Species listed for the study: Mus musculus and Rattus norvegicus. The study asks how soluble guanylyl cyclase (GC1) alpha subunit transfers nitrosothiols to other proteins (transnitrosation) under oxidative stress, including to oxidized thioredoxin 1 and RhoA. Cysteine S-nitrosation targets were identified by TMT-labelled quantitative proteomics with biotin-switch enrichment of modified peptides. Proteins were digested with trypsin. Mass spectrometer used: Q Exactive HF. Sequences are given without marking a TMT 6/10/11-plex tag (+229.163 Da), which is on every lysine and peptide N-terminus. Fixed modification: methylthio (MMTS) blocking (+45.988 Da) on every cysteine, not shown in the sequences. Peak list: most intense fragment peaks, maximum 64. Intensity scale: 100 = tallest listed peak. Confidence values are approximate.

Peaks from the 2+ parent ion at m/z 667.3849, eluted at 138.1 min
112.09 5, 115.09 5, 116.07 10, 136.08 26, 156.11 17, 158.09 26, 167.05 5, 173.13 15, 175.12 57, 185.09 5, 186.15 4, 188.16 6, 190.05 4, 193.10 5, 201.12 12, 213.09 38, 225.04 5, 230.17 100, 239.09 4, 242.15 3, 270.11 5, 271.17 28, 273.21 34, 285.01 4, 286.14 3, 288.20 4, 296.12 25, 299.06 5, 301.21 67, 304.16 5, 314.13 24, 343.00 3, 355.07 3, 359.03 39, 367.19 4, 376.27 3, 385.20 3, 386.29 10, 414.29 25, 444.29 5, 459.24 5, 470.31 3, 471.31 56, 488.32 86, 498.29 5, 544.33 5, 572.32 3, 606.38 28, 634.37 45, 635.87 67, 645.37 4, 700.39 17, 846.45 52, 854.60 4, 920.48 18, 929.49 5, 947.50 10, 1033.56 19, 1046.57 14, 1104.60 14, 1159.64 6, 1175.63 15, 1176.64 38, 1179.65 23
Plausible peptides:
  ALGYPDTVLR: 99%
Mods: only the fixed ones | Chemical formula: C58[13C]4H101N14[15N]O17 | Intensity explained: 72% | Backbone bonds with an ion: 8 of 9 | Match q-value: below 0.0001 | Source protein: Ribonuclease inhibitor (Rnh1, P29315) | Location: 359-368
Assigned peaks: 175.12 y(1)+; 288.20 y(2)+; 488.32 y(4)+; 700.39 y(6)+; 920.48 y(8)+; 1033.56 y(9)+; 301.21 b(1)+; 414.29 b(2)+; 471.31 b(3)+; 634.37 b(4)+; 846.45 b(6)+; 947.50 b(7)+; 1046.57 b(8)+; 1159.64 b(9)+; 158.09 y(1)-NH3+; 271.17 y(2)-NH3+; 470.31 y(4)-H2O+; 929.49 b(7)-H2O+; 273.21 a(1)+; 386.29 a(2)+; 606.38 a(4)+; 173.13 int TV-CO; 185.09 int PD-CO; 201.12 int TV; 213.09 int PD; 296.12 int PDT-H2O; 314.13 int PDT; 112.09 imm(R-NH3); 136.08 imm(Y); 230.17 whole tag